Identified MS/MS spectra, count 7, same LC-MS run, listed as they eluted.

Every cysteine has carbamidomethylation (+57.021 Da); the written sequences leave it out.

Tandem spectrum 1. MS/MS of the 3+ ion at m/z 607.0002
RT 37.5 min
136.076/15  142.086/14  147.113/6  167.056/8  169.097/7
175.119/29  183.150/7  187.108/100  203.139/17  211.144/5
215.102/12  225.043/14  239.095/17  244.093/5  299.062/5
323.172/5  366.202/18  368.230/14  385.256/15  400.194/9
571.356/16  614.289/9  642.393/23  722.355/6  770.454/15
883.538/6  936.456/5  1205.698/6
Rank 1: DVNERPPQLQASVPLR
Estimated confidence: very high
Fragment matches:
187.108	a2
175.119	y1
642.393	y6
571.356	y5
770.454	y7
385.256	y3
368.230	y3-NH3
215.102	b2
400.194	internal-NER
614.289	b5
183.150	internal-PL-CO
883.538	y8
1205.698	y11
323.172	internal-PPQ
244.093	internal-NE
936.456	b8
211.144	internal-PL

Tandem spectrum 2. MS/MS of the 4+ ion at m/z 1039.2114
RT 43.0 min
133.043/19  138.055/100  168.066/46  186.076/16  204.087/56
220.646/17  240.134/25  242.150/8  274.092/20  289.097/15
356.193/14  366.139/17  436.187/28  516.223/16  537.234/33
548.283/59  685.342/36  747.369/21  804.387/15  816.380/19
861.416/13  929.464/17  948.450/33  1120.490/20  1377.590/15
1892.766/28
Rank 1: RLYDHMIDDSMICAGNLQKPGQDSCQGDSGGPLTCEK
Estimated confidence: high
Fragment matches:
548.283	b4
685.342	b5
537.234	y4
948.450	y9
436.187	y3
1892.766	y18
747.369	y6
1120.490	y11
816.380	b6
133.043	immonium C(cam)
929.464	b7
289.097	internal-CQ
804.387	y7
1377.590	b11
356.193	internal-NLQ
861.416	y8
242.150	internal-LQ

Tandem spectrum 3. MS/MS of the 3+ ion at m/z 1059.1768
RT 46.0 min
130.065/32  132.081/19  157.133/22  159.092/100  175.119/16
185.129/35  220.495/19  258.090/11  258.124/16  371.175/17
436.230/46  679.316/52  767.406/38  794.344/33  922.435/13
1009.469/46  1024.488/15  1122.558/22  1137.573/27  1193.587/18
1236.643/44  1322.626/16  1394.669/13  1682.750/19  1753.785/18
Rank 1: LAVTTHGSPCLVWASSDAEALSKDQDFNR
Estimated confidence: very high
Fragment matches:
159.092	immonium W
679.316	y5
436.230	y3
1009.469	y8
1236.643	b12
767.406	b8
185.129	b2
794.344	y6
1137.573	b11
157.133	a2
1122.558	y9
1682.750	y15
1753.785	y16
1193.587	y10
371.175	internal-PCL
175.119	y1
258.124	internal-WA
1322.626	y11
1024.488	b10
922.435	y7
258.090	internal-PC

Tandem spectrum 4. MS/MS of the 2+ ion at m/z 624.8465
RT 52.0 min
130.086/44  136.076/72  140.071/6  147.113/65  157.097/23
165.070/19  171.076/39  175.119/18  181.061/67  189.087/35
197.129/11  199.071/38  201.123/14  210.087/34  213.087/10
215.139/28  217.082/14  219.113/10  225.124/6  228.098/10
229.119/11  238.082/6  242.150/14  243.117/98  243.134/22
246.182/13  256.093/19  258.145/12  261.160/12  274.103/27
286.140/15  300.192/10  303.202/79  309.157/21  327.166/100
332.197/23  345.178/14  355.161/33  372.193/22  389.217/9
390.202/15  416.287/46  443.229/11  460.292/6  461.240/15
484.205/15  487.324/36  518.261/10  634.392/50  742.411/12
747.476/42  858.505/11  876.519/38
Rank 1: ESGVELFAIGVK
Estimated confidence: very high
Fragment matches:
303.202	y3
147.113	y1
634.392	y6
416.287	y4
130.086	y1-NH3
747.476	y7
199.071	b2-H2O
876.519	y8
487.324	y5
189.087	a2
355.161	b4-H2O
215.139	internal-EL-CO
274.103	b3
157.097	internal-GV
332.197	internal-LFA
372.193	internal-ELF-H2O
243.134	internal-EL
256.093	b3-H2O
390.202	internal-ELF
286.140	internal-GVE
484.205	b5-H2O
461.240	internal-ELFA
242.150	internal-AIG
217.082	b2
201.123	internal-VE-CO
246.182	y2
261.160	internal-LF
229.119	internal-VE
858.505	y8-H2O
219.113	internal-FA
389.217	internal-FAIG
225.124	internal-EL-H2O

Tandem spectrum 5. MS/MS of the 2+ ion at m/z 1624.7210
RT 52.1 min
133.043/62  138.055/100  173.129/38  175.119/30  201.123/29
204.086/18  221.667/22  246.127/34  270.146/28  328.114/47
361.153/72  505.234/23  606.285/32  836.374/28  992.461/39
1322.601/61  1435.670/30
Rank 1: TVCLPDDPFPSGTECHISGWGVTETGEGSR
Estimated confidence: high
Fragment matches:
361.153	b3
133.043	immonium C(cam)
1322.601	y13
328.114	internal-PDD
992.461	y10
173.129	a2
606.285	y6
175.119	y1
1435.670	y14
201.123	b2
836.374	y8
505.234	y5

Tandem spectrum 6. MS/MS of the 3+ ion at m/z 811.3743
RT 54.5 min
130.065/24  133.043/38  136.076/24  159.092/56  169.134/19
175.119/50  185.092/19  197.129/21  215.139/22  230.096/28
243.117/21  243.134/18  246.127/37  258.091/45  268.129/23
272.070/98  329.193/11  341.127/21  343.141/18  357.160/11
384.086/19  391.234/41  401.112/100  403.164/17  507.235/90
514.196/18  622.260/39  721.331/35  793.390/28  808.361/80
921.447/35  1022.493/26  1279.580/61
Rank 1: WSSPPPVCLEPCTLSVDSMNR
Estimated confidence: high
Fragment matches:
507.235	y4
808.361	y7
1279.580	y11
159.092	immonium W
175.119	y1
258.091	internal-PC
391.234	internal-PPPV
622.260	y5
133.043	immonium C(cam)
246.127	a2
721.331	y6
921.447	y8
230.096	internal-PC-CO
1022.493	y9
215.139	internal-TL
197.129	internal-PV
169.134	internal-PV-CO
185.092	internal-SP
243.134	internal-LE
343.141	b3-H2O
403.164	internal-CLE
357.160	internal-PVC

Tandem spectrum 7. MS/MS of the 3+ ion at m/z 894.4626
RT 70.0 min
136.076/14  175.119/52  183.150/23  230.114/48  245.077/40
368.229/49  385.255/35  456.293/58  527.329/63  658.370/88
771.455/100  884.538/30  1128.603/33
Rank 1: FGGVLHLSDLDNDGLDEIIMAAPLR
Estimated confidence: high
Fragment matches:
771.455	y7
658.370	y6
527.329	y5
456.293	y4
175.119	y1
368.229	y3-NH3
245.077	internal-DE
385.255	y3
1128.603	y10
884.538	y8

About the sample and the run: Source species: Equus caballus. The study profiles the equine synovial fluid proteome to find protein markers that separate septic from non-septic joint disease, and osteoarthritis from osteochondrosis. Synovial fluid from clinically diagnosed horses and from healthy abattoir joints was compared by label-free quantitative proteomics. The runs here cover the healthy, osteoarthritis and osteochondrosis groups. Recorded for this sample: material: synovial fluid; health: osteochondrosis; extract: ProteoMiner low-abundance protein enrichment, on-bead tryptic digest. The peptides come from proteins digested with trypsin. Acquisition was done on Q Exactive.